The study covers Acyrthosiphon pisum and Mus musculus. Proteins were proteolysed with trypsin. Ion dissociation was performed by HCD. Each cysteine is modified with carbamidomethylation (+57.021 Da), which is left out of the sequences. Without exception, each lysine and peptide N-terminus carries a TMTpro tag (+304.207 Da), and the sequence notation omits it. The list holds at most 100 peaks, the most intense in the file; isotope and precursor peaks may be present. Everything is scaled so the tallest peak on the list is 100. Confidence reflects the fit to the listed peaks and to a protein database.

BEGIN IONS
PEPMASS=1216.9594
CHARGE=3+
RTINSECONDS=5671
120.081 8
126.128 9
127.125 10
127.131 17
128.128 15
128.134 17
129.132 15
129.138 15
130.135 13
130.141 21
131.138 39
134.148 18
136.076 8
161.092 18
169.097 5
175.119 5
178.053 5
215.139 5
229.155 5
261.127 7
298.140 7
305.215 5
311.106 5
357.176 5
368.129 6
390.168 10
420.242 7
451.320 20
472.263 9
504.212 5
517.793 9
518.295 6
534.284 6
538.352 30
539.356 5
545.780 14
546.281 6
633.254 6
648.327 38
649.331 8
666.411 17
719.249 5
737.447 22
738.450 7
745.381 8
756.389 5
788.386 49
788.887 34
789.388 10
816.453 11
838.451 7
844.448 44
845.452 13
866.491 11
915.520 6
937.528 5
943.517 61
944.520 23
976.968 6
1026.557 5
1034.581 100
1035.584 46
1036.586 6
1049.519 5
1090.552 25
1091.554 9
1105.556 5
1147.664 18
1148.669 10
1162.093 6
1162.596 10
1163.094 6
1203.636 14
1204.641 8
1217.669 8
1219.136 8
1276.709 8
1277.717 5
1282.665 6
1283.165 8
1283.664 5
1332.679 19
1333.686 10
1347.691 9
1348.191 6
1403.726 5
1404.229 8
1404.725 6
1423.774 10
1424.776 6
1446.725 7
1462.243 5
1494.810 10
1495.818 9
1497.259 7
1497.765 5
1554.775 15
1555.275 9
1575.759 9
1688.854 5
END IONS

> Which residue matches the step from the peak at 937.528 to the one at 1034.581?
Taking the difference yields 97.053, in agreement with proline (P), residue mass 97.053.

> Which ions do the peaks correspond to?
120.081	F immonium
126.128	tag reporter
127.125	tag reporter
127.131	tag reporter
128.128	tag reporter
128.134	tag reporter
129.132	tag reporter
129.138	tag reporter
130.135	tag reporter
130.141	tag reporter
131.138	tag reporter
134.148	tag reporter
136.076	Y immonium
169.097	int. PA
261.127	int. M(+15.99)L
298.140	int. PAE
305.215	tag ion
311.106	int. M(+15.99)Y
357.176	int. LEN
368.129	int. M(+15.99)YG
390.168	int. M(+15.99)LE
420.242	b1
451.320	y1
504.212	int. M(+15.99)LEN
517.793	y7++
518.295	y7++ M+1
534.284	b2
538.352	y2
539.356	y2 M+1
648.327	b3
649.331	b3 M+1
666.411	y3
737.447	y4
738.450	y4 M+1
745.381	b4
816.453	a5
844.448	b5
845.452	b5 M+1
866.491	y5
915.520	a6
937.528	y6
943.517	b6
944.520	b6 M+1
1026.557	b7-CH4SO
1034.581	y7
1035.584	y7 M+1
1036.586	y7 M+2
1090.552	b7
1091.554	b7 M+1
1147.664	y8
1148.669	y8 M+1
1203.636	b8
1204.641	b8 M+1
1276.709	y9
1277.717	y9 M+1
1332.679	b9
1333.686	b9 M+1
1423.774	y10
1424.776	y10 M+1
1446.725	b10
1494.810	y11
1495.818	y11 M+1
1575.759	b11
1688.854	b12

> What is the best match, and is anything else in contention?
DNNPVVM(+15.99)LENELM(+15.99)YGVAFELPAEAQSK
ID confidence: confident, 99%

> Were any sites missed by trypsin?
No missed sites.

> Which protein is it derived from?
Pyruvate dehydrogenase E1 component subunit beta, mitochondrial (Pdhb, Q9D051, Mus musculus), residues 193 to 219.

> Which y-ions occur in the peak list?
y1, y2, y3, y4, y5, y6, y7, y8, y9, y10 and y11.

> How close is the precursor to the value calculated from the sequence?
Compared with the calculated m/z (1216.9522), the error amounts to +5.9 ppm.